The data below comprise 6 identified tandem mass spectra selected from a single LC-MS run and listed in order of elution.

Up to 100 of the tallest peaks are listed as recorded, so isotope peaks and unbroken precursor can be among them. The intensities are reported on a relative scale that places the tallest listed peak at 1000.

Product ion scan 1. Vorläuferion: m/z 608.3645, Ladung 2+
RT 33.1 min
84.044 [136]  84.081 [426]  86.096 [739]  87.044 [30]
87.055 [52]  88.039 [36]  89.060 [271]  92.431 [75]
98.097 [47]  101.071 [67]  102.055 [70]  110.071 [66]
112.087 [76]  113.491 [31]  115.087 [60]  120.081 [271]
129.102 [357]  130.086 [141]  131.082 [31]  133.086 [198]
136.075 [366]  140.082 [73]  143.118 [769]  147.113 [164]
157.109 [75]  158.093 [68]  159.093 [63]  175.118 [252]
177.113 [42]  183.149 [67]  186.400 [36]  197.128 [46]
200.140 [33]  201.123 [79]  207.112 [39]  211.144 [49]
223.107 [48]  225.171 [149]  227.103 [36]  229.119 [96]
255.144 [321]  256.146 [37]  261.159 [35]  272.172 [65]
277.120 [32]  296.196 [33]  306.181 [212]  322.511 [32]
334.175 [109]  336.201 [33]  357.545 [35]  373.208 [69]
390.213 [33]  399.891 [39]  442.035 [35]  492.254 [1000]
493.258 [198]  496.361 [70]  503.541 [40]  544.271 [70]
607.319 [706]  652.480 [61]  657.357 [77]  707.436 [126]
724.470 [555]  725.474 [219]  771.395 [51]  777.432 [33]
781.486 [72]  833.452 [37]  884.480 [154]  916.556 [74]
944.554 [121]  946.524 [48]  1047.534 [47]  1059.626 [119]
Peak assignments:
| m/z | ion |
|---|---|
| 175.118 | y1 +R |
| 272.172 | y2 +P |
| 492.254 | y4 +GY |
| 833.452 | y7 +LID |
| 946.524 | y8 +I |
| 1059.626 | y9 +I |
| 496.361 | b4 |
| 724.470 | b6 +ID |
| 781.486 | b7 +G |
| 944.554 | b8 +Y |
| 157.109 | y1-H2O |
| 158.093 | y1-NH3 |
| 255.144 | y2-NH3 |
| 707.436 | b6-NH3 |
| 916.556 | a8 |
| 201.123 | internal ID-CO |
| 229.119 | internal ID |
| 86.096 | imm(L/I) |
| 88.039 | imm(D) |
| 112.087 | imm(R-NH3) |
| 136.075 | imm(Y) |
| 256.146 | y2-NH3 M+1 |
| 493.258 | y4 M+1 |
| 725.474 | b6 M+1 |
Ranked matches:
- RIILIDGYPR [99%]
Chemical formula: C56H94N16O14
Precursor error: +0.7 ppm
Residues the ladder does not order: I5-D6

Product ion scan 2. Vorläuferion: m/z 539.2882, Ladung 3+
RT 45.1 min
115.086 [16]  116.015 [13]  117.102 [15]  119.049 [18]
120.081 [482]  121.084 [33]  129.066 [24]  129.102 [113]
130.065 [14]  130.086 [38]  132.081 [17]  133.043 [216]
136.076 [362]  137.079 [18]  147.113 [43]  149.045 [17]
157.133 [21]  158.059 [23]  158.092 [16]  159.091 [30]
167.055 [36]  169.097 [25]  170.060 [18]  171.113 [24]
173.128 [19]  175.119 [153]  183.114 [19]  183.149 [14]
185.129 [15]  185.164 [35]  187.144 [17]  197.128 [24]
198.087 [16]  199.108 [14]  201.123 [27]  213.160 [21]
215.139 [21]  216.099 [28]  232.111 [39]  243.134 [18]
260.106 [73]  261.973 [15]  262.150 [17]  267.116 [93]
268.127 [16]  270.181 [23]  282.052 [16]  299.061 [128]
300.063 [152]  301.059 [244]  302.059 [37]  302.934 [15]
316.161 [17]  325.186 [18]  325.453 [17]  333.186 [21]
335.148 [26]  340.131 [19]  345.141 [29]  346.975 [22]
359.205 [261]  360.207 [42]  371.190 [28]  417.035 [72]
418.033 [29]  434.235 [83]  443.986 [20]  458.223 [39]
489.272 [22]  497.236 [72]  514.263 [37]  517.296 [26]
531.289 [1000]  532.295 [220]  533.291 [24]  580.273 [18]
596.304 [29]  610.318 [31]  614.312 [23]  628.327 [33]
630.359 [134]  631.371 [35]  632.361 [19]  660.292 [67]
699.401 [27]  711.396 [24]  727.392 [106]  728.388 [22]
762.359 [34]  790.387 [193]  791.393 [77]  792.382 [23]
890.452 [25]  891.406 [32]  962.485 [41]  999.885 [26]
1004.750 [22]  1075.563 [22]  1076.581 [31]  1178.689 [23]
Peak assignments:
| m/z | ion |
|---|---|
| 175.119 | y1 +R |
| 333.186 | y3 +SA |
| 434.235 | y4 +T |
| 531.289 | y5 +P |
| 630.359 | y6 +V |
| 790.387 | y7 +C[Carbamidomethyl] |
| 201.123 | b2 +LS |
| 458.223 | b4 +QE |
| 628.327 | b6 +LG |
| 727.392 | b7 +V |
| 158.092 | y1-NH3 |
| 316.161 | y3-NH3 |
| 514.263 | y5-NH3 |
| 183.114 | b2-H2O |
| 610.318 | b6-H2O |
| 173.128 | a2 |
| 699.401 | a7 |
| 533.291 | precursor-H2O^3 |
| 270.181 | internal LGV |
| 345.141 | internal SQE |
| 371.190 | internal QEL |
| 133.043 | imm(C(cam)) |
| 532.295 | y5 M+1 |
| 791.393 | y7 M+1 |
Ranked matches:
- LSQELGVVC[Carbamidomethyl]VPTSAR [99%]
Chemical formula: C68H118N20O23S
Precursor error: +1.7 ppm
Residues the ladder does not order: L1-S2, Q3-E4, L5-G6, S13-A14

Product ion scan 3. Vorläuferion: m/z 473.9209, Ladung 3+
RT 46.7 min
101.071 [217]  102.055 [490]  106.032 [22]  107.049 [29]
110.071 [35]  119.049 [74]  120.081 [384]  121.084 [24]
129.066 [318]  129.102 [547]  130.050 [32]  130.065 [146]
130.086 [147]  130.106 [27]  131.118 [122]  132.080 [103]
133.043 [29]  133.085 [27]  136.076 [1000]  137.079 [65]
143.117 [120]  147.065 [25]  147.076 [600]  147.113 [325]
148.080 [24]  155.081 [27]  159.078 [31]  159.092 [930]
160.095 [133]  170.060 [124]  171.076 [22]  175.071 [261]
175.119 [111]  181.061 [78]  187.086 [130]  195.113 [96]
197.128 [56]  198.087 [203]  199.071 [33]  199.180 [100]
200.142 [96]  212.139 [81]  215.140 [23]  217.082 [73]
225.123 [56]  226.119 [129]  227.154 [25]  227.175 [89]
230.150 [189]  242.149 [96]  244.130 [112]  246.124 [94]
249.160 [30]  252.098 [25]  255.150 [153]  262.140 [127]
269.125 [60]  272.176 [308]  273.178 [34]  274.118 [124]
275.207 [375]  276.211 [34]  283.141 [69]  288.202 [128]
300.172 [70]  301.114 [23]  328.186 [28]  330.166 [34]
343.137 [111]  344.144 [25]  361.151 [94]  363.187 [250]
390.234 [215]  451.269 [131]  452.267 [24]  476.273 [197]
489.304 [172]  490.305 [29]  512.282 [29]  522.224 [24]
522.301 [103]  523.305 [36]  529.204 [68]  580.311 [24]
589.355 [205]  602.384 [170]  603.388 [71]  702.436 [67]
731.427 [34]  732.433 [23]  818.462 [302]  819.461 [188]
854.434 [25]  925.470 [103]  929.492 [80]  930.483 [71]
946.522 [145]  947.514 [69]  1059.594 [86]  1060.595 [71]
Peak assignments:
| m/z | ion |
|---|---|
| 147.113 | y1 +K |
| 275.207 | y2 +K |
| 390.234 | y3 +D |
| 489.304 | y4 +V |
| 602.384 | y5 +L |
| 731.427 | y6 +E |
| 818.462 | y7 +S |
| 946.522 | y8 +Q |
| 1059.594 | y9 +L |
| 175.071 | b2 +SS |
| 361.151 | b3 +W |
| 129.102 | y1-H2O |
| 130.086 | y1-NH3 |
| 929.492 | y8-NH3 |
| 343.137 | b3-H2O |
| 147.076 | a2 |
| 328.186 | internal LVD |
| 330.166 | internal SEL |
| 101.071 | imm(Q) |
| 102.055 | imm(E) |
| 159.092 | imm(W) |
| 148.080 | a2 M+1 |
| 160.095 | imm(W) M+1 |
| 276.211 | y2 M+1 |
| 344.144 | b3-H2O M+1 |
| 490.305 | y4 M+1 |
| 603.388 | y5 M+1 |
| 732.433 | y6 M+1 |
| 819.461 | y7 M+1 |
| 1060.595 | y9 M+1 |
Ranked matches:
- SSWLQSELVDKK [99%]
Chemical formula: C63H102N16O21
Precursor error: +0.2 ppm
Residues the ladder does not order: none

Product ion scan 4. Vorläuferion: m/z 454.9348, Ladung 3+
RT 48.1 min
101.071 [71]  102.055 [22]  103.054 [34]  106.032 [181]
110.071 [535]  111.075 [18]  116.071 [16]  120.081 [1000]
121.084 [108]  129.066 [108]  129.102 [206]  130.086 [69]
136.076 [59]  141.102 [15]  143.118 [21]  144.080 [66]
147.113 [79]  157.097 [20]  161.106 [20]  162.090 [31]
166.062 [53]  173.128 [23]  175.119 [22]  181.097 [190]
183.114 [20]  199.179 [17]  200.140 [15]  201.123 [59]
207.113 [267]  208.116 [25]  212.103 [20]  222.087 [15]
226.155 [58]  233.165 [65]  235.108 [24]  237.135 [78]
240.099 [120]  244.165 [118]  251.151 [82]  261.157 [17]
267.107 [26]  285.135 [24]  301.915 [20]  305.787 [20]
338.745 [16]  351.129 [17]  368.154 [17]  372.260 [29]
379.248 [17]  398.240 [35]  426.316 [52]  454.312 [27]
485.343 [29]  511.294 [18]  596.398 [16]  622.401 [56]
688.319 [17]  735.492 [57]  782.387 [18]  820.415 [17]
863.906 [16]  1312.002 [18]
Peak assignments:
| m/z | ion |
|---|---|
| 147.113 | y1 +K |
| 244.165 | y2 +P |
| 372.260 | y3 +K |
| 485.343 | y4 +I |
| 622.401 | y5 +H |
| 735.492 | y6 +L |
| 240.099 | b2 +[Gln->pyro-Glu]-QQ |
| 368.154 | b3 +Q |
| 129.102 | y1-H2O |
| 130.086 | y1-NH3 |
| 226.155 | y2-H2O |
| 222.087 | b2-H2O |
| 351.129 | b3-NH3 |
| 212.103 | a2 |
| 233.165 | internal FI-CO |
| 251.151 | internal LH |
| 261.157 | internal FI |
| 101.071 | imm(Q) |
| 110.071 | imm(H) |
| 120.081 | imm(F) |
| 111.075 | imm(H) M+1 |
| 121.084 | imm(F) M+1 |
Ranked matches:
- [Gln->pyro-Glu]-QQQFILHIKPK [99%]
Chemical formula: C65H103N17O15
Precursor error: +0.5 ppm
Residues the ladder does not order: Q1-Q2, F4-I5

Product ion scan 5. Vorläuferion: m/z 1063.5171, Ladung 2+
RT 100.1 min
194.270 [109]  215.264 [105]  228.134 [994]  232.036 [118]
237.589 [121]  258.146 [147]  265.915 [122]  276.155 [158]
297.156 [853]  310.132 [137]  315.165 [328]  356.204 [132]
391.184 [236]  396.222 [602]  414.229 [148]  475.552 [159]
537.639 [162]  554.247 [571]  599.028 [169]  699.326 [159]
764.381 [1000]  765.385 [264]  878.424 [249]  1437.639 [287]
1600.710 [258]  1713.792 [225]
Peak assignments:
| m/z | ion |
|---|---|
| 276.155 | y2 +EK |
| 391.184 | y3 +D |
| 554.247 | y4 +Y |
| 764.381 | y6 +PI |
| 878.424 | y7 +N |
| 228.134 | b2 +VQ |
| 315.165 | b3 +S |
| 414.229 | b4 +V |
| 258.146 | y2-H2O |
| 297.156 | b3-H2O |
| 396.222 | b4-H2O |
| 765.385 | y6 M+1 |
Ranked matches:
- VQSVLYDNDTLNPIYDEK [90%]
Chemical formula: C94H144N22O34
Precursor error: -0.9 ppm
Residues the ladder does not order: V1-Q2, L5-L11, P13-I14, E17-K18

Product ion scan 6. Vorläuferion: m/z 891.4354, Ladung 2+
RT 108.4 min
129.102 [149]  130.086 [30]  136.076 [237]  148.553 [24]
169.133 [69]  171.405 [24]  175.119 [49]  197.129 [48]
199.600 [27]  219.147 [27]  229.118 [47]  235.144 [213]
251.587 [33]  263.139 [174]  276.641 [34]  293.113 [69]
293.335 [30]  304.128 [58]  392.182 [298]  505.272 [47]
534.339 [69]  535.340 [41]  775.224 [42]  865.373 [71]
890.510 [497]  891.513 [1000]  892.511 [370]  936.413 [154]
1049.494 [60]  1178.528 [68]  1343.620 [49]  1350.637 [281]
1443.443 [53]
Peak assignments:
| m/z | ion |
|---|---|
| 865.373 | y7 |
| 936.413 | y8 +A |
| 1049.494 | y9 +I |
| 1178.528 | y10 +E |
| 263.139 | b2 +VY |
| 392.182 | b3 +E |
| 129.102 | y1-H2O |
| 130.086 | y1-NH3 |
| 235.144 | a2 |
| 229.118 | internal VE |
| 293.113 | internal YE |
| 136.076 | imm(Y) |
Ranked matches:
- VYEIVEIANC[Carbamidomethyl]DESLK [99%]
Chemical formula: C77H124N18O28S
Precursor error: +0.5 ppm
Residues the ladder does not order: V1-Y2, I4-V5, N9-K15

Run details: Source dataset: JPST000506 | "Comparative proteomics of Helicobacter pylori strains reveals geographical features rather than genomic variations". Conditions of this sample: organism: Helicobacter pylori. The proteins underwent trypsin digestion.